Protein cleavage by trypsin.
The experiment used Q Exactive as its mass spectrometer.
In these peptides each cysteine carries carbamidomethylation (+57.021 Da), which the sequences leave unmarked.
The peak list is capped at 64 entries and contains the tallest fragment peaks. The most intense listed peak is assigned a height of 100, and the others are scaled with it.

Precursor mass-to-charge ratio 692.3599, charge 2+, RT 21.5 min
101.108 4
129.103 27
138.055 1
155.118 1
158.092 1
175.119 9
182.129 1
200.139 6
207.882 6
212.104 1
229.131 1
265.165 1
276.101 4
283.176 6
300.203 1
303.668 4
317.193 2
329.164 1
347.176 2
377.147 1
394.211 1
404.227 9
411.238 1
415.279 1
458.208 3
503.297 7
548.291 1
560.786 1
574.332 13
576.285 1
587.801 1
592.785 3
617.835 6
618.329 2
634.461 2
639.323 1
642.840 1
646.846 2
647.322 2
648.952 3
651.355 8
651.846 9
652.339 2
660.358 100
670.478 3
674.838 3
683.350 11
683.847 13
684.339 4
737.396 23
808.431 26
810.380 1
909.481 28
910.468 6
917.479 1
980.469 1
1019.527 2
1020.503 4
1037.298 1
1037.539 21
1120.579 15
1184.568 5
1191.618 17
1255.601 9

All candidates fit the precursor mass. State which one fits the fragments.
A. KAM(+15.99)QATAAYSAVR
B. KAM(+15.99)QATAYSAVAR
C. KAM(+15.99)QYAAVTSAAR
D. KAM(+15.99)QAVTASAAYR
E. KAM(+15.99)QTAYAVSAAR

Option E, KAM(+15.99)QTAYAVSAAR. In terms of matched b and y ions, the counts are 10 for A, 11 for B, 11 for C, 8 for D and 17 for E.

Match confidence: near certain
Assigned peaks:
a1	101.108
y1-NH3	158.092
y1	175.119
b2-H2O	182.129
b2	200.139
y2-NH3	229.131
internal-M(+15.99)Q	276.101
b3-CH4SO	283.176
y3	317.193
b3-H2O	329.164
b3	347.176
internal-M(+15.99)QT	377.147
y4	404.227
b4-CH4SO	411.238
b4-NH3	458.208
y5	503.297
a5	548.291
b11-H2O^2	560.786
y6	574.332
b5	576.285
y11^2	592.785
b6	647.322
p-CH4SO^2	660.358
p-H2O^2	683.350
p-NH3^2	683.847
y7	737.396
y8	808.431
b7	810.380
y9	909.481
y10-H2O	1019.527
y10-NH3	1020.503
y10	1037.539
y11-CH4SO	1120.579
y11	1184.568
y12-CH4SO	1191.618
y12	1255.601